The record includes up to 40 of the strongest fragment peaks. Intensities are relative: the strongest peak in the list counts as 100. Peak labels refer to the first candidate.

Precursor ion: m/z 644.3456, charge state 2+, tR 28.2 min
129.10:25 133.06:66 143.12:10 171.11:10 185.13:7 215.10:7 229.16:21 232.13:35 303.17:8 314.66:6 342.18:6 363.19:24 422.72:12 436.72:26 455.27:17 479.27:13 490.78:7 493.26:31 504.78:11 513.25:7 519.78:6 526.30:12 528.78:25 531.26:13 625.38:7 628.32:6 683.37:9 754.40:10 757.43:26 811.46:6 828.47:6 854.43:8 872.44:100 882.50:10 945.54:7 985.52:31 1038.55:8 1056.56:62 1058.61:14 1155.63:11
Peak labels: 133.06: y1, 143.12: internal AV-CO, 171.11: internal AV, 185.13: internal IA, 215.10: y2-NH3, 232.13: y2, 303.17: b3, 314.66: b6^2, 342.18: internal PPF, 363.19: b7^2, 436.72: b8^2, 455.27: internal PPFI, 493.26: b9^2, 513.25: b5-H2O, 519.78: b10-H2O^2, 526.30: internal PPFIA, 528.78: b10^2, 531.26: b5, 625.38: internal PPFIAV, 628.32: b6, 683.37: internal PMPPFI, 757.43: y7, 854.43: b8-H2O, 872.44: b8, 985.52: b9, 1038.55: b10-H2O, 1056.56: b10, 1155.63: b11
Sequence: SSKPMPPFIAVN
Confidence: very high
Mods: none
Calculated mass: 1286.6693 Da
Bonds covered: 8 of 11
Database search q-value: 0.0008
Protein match: Iron-containing alcohol dehydrogenase (GFC01_00315, A0A6N7IMC2)
Residues: 130-141
Observed mass: 1286.677 Da
Specificity: one end was not made by the enzyme
Order not shown by the fragments: S1-K3, P4-M5

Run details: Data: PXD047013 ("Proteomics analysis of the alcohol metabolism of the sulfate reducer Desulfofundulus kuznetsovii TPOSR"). The sample derives from Desulfofundulus sp. TPOSR. The sample: strain: TPOSR (DSM 110707); genome: GCF_011393055.1; material: cells; treatment: methanol (20 mM) as electron donor; time: mid-exponential phase. Protease used: trypsin. Measured on Orbitrap Exploris 480 (HCD).